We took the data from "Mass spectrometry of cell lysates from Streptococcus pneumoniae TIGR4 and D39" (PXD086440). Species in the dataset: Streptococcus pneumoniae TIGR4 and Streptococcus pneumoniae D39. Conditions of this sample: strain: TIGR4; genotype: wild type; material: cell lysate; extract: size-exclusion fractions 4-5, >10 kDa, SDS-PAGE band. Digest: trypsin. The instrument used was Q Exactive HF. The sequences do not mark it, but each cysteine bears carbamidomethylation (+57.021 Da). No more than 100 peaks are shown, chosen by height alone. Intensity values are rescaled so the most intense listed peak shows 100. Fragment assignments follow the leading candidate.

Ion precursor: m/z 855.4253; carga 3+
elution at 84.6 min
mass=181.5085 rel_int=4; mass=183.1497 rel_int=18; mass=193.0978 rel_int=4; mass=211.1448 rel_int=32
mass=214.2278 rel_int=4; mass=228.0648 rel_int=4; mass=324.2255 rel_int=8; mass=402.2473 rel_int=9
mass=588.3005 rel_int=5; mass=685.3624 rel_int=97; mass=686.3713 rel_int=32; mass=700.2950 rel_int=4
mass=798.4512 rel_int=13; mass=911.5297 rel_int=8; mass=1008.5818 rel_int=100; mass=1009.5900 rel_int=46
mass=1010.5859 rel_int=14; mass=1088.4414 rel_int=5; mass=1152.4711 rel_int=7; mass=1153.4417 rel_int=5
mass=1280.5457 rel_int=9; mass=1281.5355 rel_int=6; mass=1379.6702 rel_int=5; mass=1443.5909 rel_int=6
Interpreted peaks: y4 = 402.2473; y6 +GE = 588.3005; y7 +P = 685.3624; y8 +I = 798.4512; y9 +L = 911.5297; y10 +P = 1008.5818; b10 = 1152.4711; b11 +Q = 1280.5457; b12 +Y = 1443.5909; a2 = 193.0978; int LP-CO = 183.1497; int LP = 211.1448; int LPL = 324.2255; y7 M+1 = 686.3713; y10 M+1 = 1009.5900; y10 M+2 = 1010.5859
Top hit: GYGIM(ox)NHTFDQYLPLIPGEIGGR (high, 90%)
Modifications: oxidation on M5
Monoisotopic mass: 2563.2529 Da
Error: +0.4 ppm
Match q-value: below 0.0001
Protein match: Large ribosomal subunit assembly factor BipA (bipA, A0A0H2ZQ39)
Location: 466-488
Residues whose order the peaks leave open: G1-D10, G18-E19, I20-R23